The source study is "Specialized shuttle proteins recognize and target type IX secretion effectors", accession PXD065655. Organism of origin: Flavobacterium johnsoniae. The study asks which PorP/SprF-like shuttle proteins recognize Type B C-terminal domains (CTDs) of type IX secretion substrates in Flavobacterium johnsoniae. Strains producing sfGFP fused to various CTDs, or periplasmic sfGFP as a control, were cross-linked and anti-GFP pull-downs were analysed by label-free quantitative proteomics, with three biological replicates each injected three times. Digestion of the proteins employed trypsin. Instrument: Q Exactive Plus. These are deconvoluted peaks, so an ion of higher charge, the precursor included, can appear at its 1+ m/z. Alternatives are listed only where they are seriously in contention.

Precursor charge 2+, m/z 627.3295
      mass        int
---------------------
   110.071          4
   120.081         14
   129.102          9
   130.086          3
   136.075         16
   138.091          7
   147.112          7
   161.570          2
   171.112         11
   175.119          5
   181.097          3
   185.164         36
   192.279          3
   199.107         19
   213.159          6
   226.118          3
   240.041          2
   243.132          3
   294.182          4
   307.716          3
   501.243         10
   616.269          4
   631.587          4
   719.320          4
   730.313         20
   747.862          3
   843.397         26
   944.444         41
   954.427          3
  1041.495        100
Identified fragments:
m/z 175.119: y1 +R
m/z 501.243: y3 +YY
m/z 616.269: y4 +D
m/z 730.313: y5 +N
m/z 843.397: y6 +I
m/z 944.444: y7 +T
m/z 1041.495: y8 +P
m/z 213.159: b2 +VI
m/z 185.164: a2
m/z 171.112: internal PT-CO
m/z 181.097: internal PT-H2O
m/z 199.107: internal PT
m/z 136.075: imm. Y
Possible sequences:
  VIPTINDYYR - 99%
Modifications: none
Formula: C58H88N14O17
Calculated mass: 1252.6452 Da
Bonds covered: 7 of 9
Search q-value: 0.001
Neutral mass: 1252.644 Da